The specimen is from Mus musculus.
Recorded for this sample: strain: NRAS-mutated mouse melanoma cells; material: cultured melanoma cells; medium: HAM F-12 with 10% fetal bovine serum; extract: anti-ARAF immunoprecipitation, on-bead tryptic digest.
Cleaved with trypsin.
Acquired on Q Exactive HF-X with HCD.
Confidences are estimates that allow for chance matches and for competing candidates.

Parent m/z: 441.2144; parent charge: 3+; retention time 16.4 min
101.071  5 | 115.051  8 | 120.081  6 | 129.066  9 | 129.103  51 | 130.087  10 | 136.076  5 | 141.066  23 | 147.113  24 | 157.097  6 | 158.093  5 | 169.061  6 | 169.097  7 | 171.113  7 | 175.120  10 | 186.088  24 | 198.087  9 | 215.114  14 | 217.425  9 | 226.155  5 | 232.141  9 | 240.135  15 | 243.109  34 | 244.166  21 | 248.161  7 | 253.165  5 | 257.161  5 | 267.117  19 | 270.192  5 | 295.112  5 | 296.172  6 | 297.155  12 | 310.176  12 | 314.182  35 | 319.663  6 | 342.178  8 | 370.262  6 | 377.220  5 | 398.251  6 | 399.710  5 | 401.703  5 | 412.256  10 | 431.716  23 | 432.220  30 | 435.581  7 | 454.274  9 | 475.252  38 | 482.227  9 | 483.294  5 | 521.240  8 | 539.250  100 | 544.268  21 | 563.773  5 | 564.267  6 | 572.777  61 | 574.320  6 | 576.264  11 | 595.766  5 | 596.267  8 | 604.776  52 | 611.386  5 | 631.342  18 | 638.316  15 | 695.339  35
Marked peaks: 175.120: y1 +R | 232.141: y2 +G | 576.264: y11²⁺ | 604.776: y12²⁺ +G | 171.113: b2 +LG | 158.093: y1-NH3 | 215.114: y2-NH3 | 544.268: y11-CH4SO²⁺ | 572.777: y12-CH4SO²⁺ | 595.766: y12-H2O²⁺ | 596.267: y12-NH3²⁺ | 240.135: b3-H2O | 297.155: b4-H2O | 101.071: imm(Q)
Suggested sequence: LGSGRGTGQM(+15.99)EGR (0.90)
Modified residues: oxidation on M10; Elemental formula: C50H88N20O20S; Calculated monoisotopic mass: 1320.6204 Da; Precursor mass error: +0.7 ppm; Share of listed intensity explained: 25%; Cleavages seen: 4 of 12; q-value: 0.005; From protein: Ras GTPase-activating protein-binding protein 2 (G3bp2, P97379); Position in protein: 464-476; Precursor neutral mass: 1320.621 Da
Probably co-isolated: GQKTPAQKAPAPK/3 at m/z 441.26, with 147.113: y1 | 186.088: b2 | 244.166: y2 | 314.182: b3 | 412.256: y4 | 483.294: y5 | 611.386: y6